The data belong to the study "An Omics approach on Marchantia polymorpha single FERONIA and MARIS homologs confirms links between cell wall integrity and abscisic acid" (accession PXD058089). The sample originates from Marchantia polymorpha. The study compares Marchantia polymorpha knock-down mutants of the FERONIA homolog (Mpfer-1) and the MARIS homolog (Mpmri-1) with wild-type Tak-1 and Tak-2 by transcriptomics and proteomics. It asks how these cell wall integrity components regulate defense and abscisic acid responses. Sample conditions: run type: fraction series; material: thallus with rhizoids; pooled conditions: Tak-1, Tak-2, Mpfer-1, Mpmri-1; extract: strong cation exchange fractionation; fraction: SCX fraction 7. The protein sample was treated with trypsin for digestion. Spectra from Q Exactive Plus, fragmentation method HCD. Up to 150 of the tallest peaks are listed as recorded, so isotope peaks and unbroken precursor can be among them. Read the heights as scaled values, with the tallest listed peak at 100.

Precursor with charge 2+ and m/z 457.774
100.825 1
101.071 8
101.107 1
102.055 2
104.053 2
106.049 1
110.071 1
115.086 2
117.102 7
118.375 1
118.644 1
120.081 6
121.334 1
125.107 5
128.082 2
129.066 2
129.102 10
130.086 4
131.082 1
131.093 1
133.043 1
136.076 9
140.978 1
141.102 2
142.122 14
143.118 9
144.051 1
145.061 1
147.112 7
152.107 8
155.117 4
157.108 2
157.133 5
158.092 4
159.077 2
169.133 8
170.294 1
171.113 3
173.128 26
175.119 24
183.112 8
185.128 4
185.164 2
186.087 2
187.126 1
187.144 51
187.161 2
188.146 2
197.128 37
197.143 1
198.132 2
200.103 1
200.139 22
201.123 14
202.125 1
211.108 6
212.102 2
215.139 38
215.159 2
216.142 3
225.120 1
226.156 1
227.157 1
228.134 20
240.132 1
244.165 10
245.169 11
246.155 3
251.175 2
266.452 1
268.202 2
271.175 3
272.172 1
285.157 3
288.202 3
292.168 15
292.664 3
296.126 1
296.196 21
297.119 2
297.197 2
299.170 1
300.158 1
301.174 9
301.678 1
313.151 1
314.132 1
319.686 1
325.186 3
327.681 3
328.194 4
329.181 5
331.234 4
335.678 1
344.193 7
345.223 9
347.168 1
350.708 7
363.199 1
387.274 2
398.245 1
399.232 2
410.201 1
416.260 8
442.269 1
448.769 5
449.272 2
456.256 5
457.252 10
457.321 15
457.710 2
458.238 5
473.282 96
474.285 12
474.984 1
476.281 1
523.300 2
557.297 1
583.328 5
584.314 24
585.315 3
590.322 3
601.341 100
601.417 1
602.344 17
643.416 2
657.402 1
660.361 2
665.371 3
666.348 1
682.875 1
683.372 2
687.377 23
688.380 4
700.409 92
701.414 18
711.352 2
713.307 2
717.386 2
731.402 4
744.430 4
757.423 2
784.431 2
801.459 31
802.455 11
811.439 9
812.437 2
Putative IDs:
  LTVQGAGLR | almost certain, 99%
Chemical formula: C39H71N13O12
Calculated mass: 913.5345 Da
Intensity explained: 70%
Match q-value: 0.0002
Organism: Marchantia polymorpha
Peak identities: 101.071: immonium Q | 129.066: int GA | 143.118: int GL-CO | 157.108: y1-H2O | 158.092: y1-NH3 | 171.113: int GL | 173.128: int TV-CO | 175.119: y1 | 183.112: int TV-H2O | 186.087: int QG | 187.144: a2 | 188.146: a2 isotope | 197.128: b2-H2O | 198.132: b2-H2O isotope | 200.139: int VQ-CO | 201.123: int TV | 202.125: int TV isotope | 215.139: b2 | 216.142: b2 isotope | 228.134: int VQ | 271.175: y2-NH3 | 285.157: int VQG | 288.202: y2 | 292.664: y6-NH3++ | 296.196: b3-H2O | 297.197: b3-H2O isotope | 299.170: int GAGL | 301.174: y6++ | 301.678: y6++ isotope | 328.194: y3-NH3 | 329.181: int TVQ | 345.223: y3 | 350.708: y7++ | 399.232: y4-NH3 | 416.260: y4 | 442.269: b4 | 448.769: precursor-H2O++ | 449.272: precursor-H2O++ isotope | 473.282: y5 | 474.285: y5 isotope | 584.314: y6-NH3 | 585.315: y6-NH3 isotope | 601.341: y6 | 602.344: y6 isotope | 700.409: y7 | 701.414: y7 isotope | 784.431: y8-NH3 | 801.459: y8 | 802.455: y8 isotope